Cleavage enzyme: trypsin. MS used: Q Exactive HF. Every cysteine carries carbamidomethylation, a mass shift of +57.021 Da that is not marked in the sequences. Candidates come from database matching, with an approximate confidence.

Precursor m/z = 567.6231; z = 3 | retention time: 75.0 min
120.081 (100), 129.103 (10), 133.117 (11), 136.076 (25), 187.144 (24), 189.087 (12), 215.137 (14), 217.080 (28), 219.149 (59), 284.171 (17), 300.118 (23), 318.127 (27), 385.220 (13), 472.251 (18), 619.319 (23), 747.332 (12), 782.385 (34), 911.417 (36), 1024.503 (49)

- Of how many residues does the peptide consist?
  It contains 14 residues.

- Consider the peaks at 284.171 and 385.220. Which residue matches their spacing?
  Observed 101.049, residue mass 101.048, matched to threonine (T).

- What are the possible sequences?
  {"VFSETILEYFSTHK": 0.99}

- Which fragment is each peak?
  [(284.171, "y2"), (385.220, "y3"), (472.251, "y4"), (619.319, "y5"), (782.385, "y6"), (911.417, "y7"), (1024.503, "y8"), (129.103, "y1-H2O"), (219.149, "a2"), (187.144, "internal TI-CO"), (189.087, "internal ST"), (215.137, "internal TI"), (217.080, "internal SE"), (300.118, "internal SET-H2O"), (318.127, "internal SET"), (120.081, "immonium F"), (136.076, "immonium Y")]